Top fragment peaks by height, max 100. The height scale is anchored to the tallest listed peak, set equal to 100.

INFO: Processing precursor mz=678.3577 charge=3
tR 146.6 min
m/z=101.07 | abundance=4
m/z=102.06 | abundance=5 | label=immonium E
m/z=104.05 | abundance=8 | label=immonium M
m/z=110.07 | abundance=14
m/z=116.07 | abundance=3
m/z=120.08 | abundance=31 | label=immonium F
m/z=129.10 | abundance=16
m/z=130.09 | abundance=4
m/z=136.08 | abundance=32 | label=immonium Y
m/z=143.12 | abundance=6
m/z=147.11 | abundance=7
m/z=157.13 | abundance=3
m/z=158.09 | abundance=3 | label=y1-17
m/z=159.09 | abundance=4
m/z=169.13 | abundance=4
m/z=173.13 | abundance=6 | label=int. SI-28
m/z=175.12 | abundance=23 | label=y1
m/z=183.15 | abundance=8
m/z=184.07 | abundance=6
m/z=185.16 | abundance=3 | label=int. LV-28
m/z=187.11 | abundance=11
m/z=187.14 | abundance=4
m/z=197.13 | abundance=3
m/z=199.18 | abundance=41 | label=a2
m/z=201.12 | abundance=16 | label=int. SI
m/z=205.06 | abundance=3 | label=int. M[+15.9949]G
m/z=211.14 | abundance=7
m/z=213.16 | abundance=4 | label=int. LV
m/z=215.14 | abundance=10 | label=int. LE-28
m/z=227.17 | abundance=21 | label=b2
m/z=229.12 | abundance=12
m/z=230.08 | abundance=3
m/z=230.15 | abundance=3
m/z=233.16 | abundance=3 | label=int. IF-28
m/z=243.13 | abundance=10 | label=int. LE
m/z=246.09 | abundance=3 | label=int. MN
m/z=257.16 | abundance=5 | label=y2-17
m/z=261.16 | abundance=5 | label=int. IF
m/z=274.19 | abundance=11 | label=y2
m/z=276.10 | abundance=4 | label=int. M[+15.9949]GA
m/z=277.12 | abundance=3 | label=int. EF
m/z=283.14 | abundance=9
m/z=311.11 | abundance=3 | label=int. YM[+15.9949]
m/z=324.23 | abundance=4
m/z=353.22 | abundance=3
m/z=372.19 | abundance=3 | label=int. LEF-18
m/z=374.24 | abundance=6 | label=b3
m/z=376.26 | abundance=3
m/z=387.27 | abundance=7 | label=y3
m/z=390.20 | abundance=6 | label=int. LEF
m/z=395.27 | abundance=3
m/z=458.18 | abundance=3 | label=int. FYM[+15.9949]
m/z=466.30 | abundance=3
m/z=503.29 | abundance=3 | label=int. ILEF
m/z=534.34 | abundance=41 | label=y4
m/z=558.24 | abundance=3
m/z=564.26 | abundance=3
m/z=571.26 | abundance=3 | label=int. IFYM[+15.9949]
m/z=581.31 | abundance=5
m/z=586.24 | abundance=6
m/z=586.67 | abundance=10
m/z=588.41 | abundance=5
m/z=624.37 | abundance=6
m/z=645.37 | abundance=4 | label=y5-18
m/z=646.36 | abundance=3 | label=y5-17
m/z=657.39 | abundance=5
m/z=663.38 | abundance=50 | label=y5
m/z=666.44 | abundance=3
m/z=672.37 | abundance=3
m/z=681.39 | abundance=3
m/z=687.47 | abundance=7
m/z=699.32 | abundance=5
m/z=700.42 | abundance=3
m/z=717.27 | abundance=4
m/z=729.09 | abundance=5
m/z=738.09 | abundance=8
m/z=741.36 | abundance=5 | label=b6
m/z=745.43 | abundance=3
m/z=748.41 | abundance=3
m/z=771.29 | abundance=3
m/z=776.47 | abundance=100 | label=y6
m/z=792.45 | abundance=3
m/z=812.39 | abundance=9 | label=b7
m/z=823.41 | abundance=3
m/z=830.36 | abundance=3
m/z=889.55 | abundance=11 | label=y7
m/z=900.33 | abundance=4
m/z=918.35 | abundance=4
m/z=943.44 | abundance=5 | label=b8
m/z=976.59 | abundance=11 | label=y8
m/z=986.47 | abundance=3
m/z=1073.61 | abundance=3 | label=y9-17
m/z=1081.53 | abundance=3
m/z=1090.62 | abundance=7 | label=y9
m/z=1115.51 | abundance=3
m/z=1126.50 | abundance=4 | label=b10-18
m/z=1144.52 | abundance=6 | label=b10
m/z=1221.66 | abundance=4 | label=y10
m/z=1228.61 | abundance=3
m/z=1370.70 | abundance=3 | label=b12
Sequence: LIFYM[+15.9949]GAMNSILEFLVR, 0.99
Elemental formula: C95H149N21O24S2 | Theoretical neutral mass: 2032.0526 Da | Intensity explained: 67% | Bond coverage: 13 of 16 | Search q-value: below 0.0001 | Protein: Large neutral amino acids transporter small subunit 4 (Slc43a2, Q8CGA3) | Protein positions: 338-354 | Precursor neutral mass: 2032.051 Da

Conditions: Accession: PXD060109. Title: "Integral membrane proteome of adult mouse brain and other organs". Organism of origin: Mus musculus. Recorded for this sample: genotype: wild type; material: intestine; extract: integral membrane fraction (carbonate-extracted); time: adult. Digestion protease: trypsin.